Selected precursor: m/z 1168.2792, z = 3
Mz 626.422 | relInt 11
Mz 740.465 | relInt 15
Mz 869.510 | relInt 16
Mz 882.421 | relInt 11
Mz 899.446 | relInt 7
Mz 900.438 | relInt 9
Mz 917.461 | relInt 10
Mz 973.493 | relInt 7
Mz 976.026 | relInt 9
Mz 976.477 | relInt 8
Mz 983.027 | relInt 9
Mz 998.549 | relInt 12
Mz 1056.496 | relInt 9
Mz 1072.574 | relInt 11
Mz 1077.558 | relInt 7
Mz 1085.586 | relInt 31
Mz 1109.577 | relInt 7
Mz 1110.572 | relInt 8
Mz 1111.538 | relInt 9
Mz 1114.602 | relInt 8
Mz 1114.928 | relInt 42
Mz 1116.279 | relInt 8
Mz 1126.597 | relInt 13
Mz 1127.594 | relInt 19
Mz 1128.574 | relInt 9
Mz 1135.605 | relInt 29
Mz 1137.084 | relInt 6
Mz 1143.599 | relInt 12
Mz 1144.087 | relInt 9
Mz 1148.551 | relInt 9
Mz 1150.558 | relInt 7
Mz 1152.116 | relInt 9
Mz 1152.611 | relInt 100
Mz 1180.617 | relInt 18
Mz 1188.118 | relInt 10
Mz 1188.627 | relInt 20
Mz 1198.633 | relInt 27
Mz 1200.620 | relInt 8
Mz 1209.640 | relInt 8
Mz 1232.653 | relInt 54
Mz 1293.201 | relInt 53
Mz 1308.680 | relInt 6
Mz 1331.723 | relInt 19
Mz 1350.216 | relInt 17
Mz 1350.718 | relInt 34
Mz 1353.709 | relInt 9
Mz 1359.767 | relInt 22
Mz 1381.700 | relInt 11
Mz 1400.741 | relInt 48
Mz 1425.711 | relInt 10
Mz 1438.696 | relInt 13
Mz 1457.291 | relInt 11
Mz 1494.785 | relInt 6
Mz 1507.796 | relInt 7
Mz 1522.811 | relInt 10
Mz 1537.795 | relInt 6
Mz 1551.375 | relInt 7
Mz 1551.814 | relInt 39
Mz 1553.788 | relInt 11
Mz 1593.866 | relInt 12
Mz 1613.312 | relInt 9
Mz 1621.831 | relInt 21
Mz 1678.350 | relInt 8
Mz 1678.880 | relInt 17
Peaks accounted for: 626.422 -> y6 | 740.465 -> y7 | 869.510 -> y8 | 899.446 -> b9-H2O | 900.438 -> b9-NH3 | 917.461 -> b9 | 976.026 -> b19²⁺ | 983.027 -> y18²⁺ | 998.549 -> y9 | 1077.558 -> b21-NH3²⁺ | 1085.586 -> y10 | 1109.577 -> b11-H2O | 1110.572 -> b11-NH3 | 1126.597 -> b22-H2O²⁺ | 1127.594 -> b11 | 1135.605 -> b22²⁺ | 1143.599 -> y21-H2O²⁺ | 1144.087 -> y21-NH3²⁺ | 1152.611 -> y21²⁺ | 1180.617 -> b12-H2O | 1188.118 -> y22²⁺ | 1188.627 -> y22²⁺+i | 1198.633 -> b12 | 1200.620 -> b23-NH3²⁺ | 1232.653 -> y11 | 1293.201 -> y24²⁺ | 1308.680 -> b25-NH3²⁺ | 1331.723 -> y12 | 1350.216 -> y25²⁺ | 1350.718 -> y25²⁺+i | 1381.700 -> b26²⁺ | 1400.741 -> y26²⁺ | 1438.696 -> b27²⁺ | 1457.291 -> y27²⁺ | 1494.785 -> y13 | 1507.796 -> y28²⁺ | 1537.795 -> b15 | 1551.814 -> y14 | 1613.312 -> b31-NH3²⁺ | 1621.831 -> b31²⁺ | 1678.350 -> b32²⁺
Proposed peptide: IGTESTITNPLAPEIKGQ(deam)VGYVFSEENPLGVIK selected as M+1 - 0.90
Mods: deamidation on Q18 | Formula: C158H253N37O52 | Calculated mass: 3500.8290 Da | Share of listed intensity explained: 75%

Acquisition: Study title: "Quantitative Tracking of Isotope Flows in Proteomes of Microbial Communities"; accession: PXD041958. Chemoautotrophic acid mine drainage biofilms grown in laboratory bioreactors with (15NH4)2SO4 as nitrogen source; whole-cell protein extract digested and analysed by LC-MS/MS on an LTQ Orbitrap Velos with Orbitrap MS2. The sample: organism: acid mine drainage microbial community; material: biofilm; time: time point 0; setting: laboratory bioreactor, 40 °C, aerobic. Digest: trypsin. Mass spectrometer: LTQ Orbitrap Velos. Fragmentation method: CID.